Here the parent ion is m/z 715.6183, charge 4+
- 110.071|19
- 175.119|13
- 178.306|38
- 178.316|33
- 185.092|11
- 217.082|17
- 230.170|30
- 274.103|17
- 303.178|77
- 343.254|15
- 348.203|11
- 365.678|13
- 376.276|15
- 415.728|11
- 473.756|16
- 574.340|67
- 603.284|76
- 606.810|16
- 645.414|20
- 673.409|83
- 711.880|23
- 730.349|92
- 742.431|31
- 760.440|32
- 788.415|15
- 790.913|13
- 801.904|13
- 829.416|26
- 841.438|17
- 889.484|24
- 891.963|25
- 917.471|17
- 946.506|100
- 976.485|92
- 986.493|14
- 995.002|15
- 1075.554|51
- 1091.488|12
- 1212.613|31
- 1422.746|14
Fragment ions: y1 +R at 175.119; y2 +Q at 303.178; y6 at 730.349; y6++ at 365.678; y7 +V at 829.416; y8 +F at 976.485; y9 +V at 1075.554; y10 +H at 1212.613; y10++ at 606.810; y12 +PI at 1422.746; y12++ at 711.880; y14++ +GT at 790.913; y15++ +T at 841.438; y16++ +T at 891.963; b1 +[TMT6plex]-I at 343.254; b4 +SSG at 574.340; b5 +V at 673.409; b6 +S at 760.440; b7 +E at 889.484; b8 +G at 946.506; b6-H2O at 742.431; a5 at 645.414; SE internal at 217.082; SEG internal at 274.103; PIH internal at 348.203; imm H at 110.071; whole tag at 230.170
Top candidate: [TMT6plex]-ISSGVSEGMTTGTPIHVFVPNTDQR
Confidence in the match: very strong, 99%
Runners-up: none
PTMs: a TMT 6/10/11-plex tag on the N-terminus | Theoretical neutral mass: 2858.4435 Da | Precursor mass error: +0.2 ppm | Matched intensity: 77% | Order taken from the database: S2-G4, G12-T13, P14-I15, P20-D23

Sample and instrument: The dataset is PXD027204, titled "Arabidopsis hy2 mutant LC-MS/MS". In terms of species, the sample is from Arabidopsis thaliana. Seedlings lysed in urea/SDS buffer, FASP digestion, TMT6 labelling, offline pre-fractionation on Ultimate 3000, nano-LC-MS/MS on Orbitrap Fusion Lumos with EASY-nLC; Proteome Discoverer 2.1 and Scaffold Q+. Experimental condition: strain: Col-4; material: seedlings; genotype: wild type; medium: half-strength Murashige and Skoog, 1% sucrose, agar; fraction: 5. The digesting enzyme was trypsin. Fragmentation was carried out by HCD, with Orbitrap Fusion Lumos as the instrument.